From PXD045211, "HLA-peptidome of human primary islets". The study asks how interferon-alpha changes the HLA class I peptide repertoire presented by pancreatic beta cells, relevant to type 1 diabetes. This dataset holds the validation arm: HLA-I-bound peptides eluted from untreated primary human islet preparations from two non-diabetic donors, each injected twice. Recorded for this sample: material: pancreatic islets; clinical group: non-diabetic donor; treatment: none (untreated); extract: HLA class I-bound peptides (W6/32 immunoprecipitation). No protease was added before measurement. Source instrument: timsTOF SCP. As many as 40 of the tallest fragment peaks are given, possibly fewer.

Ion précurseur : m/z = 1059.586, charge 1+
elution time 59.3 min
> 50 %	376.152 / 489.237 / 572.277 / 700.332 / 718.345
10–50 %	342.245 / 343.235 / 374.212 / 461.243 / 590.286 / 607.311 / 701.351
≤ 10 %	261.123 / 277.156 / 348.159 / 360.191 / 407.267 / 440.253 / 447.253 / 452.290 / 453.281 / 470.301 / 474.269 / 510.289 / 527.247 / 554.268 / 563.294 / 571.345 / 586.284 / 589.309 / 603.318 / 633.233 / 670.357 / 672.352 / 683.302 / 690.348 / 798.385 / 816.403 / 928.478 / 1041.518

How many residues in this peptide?
Length: 9 residues.

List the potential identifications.
DPYITQPII
Probability correct: 99%

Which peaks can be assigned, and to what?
[(261.123, "int(PY)"), (277.156, "int(YI)"), (342.245, "y3"), (348.159, "a3"), (374.212, "int(PYI)"), (376.152, "b3"), (440.253, "int(ITQP)"), (452.290, "y4-H2O"), (461.243, "a4"), (470.301, "y4"), (489.237, "b4"), (571.345, "y5"), (572.277, "b5-H2O"), (590.286, "b5"), (603.318, "int(PYITQ)"), (690.348, "a6"), (700.332, "b6-H2O"), (718.345, "b6"), (928.478, "b8")]

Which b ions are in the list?
b3, b4, b5, b6 and b8.

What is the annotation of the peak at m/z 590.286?
Identity of m/z 590.286: b5 - the first 5 residues (DPYIT), charge 1+.

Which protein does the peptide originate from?
Phosphoinositide 3-kinase regulatory subunit 4 (PIK3R4, Q99570), residues 700 to 708.

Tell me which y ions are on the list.
y3, y4 and y5.